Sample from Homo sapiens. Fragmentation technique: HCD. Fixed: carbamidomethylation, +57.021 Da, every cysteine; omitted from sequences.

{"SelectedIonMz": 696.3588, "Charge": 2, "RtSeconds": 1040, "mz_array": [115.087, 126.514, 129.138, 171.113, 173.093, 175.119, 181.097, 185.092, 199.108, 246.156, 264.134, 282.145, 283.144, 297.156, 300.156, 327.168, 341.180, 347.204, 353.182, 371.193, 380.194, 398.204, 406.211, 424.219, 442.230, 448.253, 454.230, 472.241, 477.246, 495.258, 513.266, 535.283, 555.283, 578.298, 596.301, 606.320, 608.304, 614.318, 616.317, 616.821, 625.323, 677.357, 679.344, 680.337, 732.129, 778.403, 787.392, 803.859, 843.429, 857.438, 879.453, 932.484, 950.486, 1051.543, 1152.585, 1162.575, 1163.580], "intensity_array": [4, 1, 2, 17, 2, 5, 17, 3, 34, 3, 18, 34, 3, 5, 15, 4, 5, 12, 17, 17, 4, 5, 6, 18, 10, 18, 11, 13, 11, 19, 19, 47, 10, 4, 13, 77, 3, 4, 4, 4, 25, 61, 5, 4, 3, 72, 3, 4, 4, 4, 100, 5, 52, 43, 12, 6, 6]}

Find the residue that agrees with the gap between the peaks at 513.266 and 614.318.
Spacing 101.052 -> threonine (T), residue mass 101.048.

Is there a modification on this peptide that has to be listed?
The answer is no.

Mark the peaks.
175.119 = y(1) +R, 246.156 = y(2) +A, 347.204 = y(3) +T, 448.253 = y(4) +T, 535.283 = y(5) +S, 606.320 = y(6) +A, 677.357 = y(7) +A, 778.403 = y(8) +T, 879.453 = y(9) +T, 950.486 = y(10) +A, 1051.543 = y(11) +T, 1152.585 = y(12) +T, 625.323 = y(13)(2+) +P, 341.180 = b(4), 442.230 = b(5) +T, 513.266 = b(6) +A, 614.318 = b(7) +T, 857.438 = b(10) +TAA, 932.484 = y(10)-H2O, 616.317 = y(13)-H2O(2+), 424.219 = b(5)-H2O, 495.258 = b(6)-H2O, 596.301 = b(7)-H2O, 115.087 = a(2), 171.113 = PT-CO internal, 173.093 = TA internal, 181.097 = PT-H2O internal, 199.108 = PT internal, 282.145 = PTT-H2O internal, 300.156 = PTT internal, 371.193 = APTT internal, 472.241 = PTTAT internal, 616.821 = y(13)-H2O(2+) isotope

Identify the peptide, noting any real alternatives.
AAPTTATTAASTTAR
Probability: 99%
Could also be: none found

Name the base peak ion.
The ion y(9) accounts for m/z 879.453: the last 9 residues (TTAASTTAR), charge 1+.

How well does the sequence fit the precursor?
Computed m/z 696.3599, giving -1.6 ppm error.

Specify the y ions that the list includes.
y1, y2, y3, y4, y5, y6, y7, y8, y9, y10, y11, y12 and y13.

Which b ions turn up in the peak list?
b4, b5, b6, b7 and b10.